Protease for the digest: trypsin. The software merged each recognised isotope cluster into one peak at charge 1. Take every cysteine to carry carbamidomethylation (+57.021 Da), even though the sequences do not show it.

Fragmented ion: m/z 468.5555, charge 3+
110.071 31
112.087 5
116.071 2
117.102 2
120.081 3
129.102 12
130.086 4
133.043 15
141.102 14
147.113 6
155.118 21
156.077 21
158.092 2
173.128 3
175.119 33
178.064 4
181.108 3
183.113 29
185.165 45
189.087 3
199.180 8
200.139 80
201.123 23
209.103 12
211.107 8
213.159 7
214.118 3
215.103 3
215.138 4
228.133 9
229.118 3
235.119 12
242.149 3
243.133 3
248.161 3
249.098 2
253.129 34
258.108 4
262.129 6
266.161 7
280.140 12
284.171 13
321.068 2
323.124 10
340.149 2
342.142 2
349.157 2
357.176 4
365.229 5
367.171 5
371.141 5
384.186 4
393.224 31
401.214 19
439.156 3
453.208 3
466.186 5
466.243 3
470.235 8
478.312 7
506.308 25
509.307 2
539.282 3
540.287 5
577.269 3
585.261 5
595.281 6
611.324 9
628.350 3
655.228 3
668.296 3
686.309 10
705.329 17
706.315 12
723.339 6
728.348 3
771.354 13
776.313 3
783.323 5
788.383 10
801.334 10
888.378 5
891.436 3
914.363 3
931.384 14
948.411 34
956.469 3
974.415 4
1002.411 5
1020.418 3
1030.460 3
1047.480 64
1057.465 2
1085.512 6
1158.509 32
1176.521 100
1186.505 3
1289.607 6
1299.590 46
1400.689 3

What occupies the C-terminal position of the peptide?
Arginine, R.

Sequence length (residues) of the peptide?
It contains 11 residues.

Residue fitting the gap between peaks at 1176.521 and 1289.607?
The gap amounts to 113.086; the matching residue is leucine or isoleucine (L/I) at residue mass 113.084.

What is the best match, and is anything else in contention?
- NIEVCCARPER (99%)

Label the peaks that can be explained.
[(1176.52, "y(9)"), (200.14, "a(2)"), (1047.48, "y(8)"), (948.41, "y(7)"), (175.12, "y(1)"), (1158.51, "y(9)-18"), (201.12, "int(EV-28)"), (401.21, "y(3)"), (133.04, "imm. C(cam)"), (931.38, "y(7)-17"), (771.35, "y(6)-17"), (788.38, "y(6)"), (228.13, "b(2)"), (611.32, "y(5)-17"), (211.11, "b(2)-17"), (1289.61, "y(10)"), (112.09, "imm. R-17"), (540.29, "y(4)-17"), (215.14, "int(IE-28)"), (384.19, "y(3)-17"), (357.18, "b(3)"), (229.12, "int(EV)"), (628.35, "y(5)"), (243.13, "int(IE)"), (1030.46, "y(8)-17"), (158.09, "y(1)-17"), (321.07, "int(CC)"), (340.15, "b(3)-17")]

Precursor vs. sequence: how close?
Calculation gives m/z 468.5555, hence an error of +0.1 ppm.

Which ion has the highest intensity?
It is y(9) at m/z 1176.521: the last 9 residues (EVCCARPER), charge 1+.